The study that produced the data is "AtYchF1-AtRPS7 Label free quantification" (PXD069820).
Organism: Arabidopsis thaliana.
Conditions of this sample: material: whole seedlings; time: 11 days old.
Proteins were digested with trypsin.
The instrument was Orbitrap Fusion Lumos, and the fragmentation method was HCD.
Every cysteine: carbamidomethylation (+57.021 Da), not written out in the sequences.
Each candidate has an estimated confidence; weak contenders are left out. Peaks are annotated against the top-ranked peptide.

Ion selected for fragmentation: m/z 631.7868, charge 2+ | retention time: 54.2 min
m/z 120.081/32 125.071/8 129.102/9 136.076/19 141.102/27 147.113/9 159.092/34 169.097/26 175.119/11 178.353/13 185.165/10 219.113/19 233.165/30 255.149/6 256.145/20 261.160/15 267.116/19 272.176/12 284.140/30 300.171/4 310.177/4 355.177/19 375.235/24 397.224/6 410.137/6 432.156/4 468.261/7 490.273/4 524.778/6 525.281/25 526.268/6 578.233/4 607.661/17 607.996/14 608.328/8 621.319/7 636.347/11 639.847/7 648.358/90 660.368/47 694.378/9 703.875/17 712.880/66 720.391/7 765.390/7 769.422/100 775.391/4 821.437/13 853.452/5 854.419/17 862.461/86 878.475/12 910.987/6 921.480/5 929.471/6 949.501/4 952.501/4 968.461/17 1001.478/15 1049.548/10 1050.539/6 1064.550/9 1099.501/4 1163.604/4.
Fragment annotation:
147.113  y1
968.461  y8
1099.501  y9
410.137  b3
129.102  y1-H2O
267.116  a2
136.076  immonium Y
Rank 1: YMDMSMIIMK
Est. probability: 90%
Bond coverage: 4 of 9
Residues whose order the peaks leave open: M4-M9